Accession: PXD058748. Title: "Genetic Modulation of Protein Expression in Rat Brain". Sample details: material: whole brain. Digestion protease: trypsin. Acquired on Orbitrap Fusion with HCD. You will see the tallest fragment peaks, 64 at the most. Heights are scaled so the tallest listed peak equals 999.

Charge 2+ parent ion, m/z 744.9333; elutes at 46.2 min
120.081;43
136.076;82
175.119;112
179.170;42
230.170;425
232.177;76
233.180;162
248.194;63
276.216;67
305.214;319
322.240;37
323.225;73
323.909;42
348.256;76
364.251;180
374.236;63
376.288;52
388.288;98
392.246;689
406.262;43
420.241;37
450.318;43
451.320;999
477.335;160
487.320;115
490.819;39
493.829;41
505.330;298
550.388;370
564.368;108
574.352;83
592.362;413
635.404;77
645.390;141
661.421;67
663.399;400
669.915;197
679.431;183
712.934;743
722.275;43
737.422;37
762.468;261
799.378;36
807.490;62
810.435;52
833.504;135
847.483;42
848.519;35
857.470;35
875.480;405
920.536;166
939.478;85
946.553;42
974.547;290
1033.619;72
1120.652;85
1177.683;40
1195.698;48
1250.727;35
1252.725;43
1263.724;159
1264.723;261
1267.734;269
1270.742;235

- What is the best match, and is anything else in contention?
  [+304.2071]-SLSAM[+15.9949]EVK[+304.2071]
How sure: 99%

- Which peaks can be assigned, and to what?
  305.214 intact tag
364.251 a1
392.246 b1
451.320 y1
477.335 a2
487.320 b2-H2O
505.330 b2
550.388 y2
564.368 a3
574.352 b3-H2O
592.362 b3
635.404 a4
645.390 b4-H2O
661.421 y3-H2O
663.399 b4
679.431 y3
712.934 precursor-CH4SO++
762.468 y4-CH4SO
810.435 b5
833.504 y5-CH4SO
875.480 b6-CH4SO
920.536 y6-CH4SO
939.478 b6
974.547 b7-CH4SO
1033.619 y7-CH4SO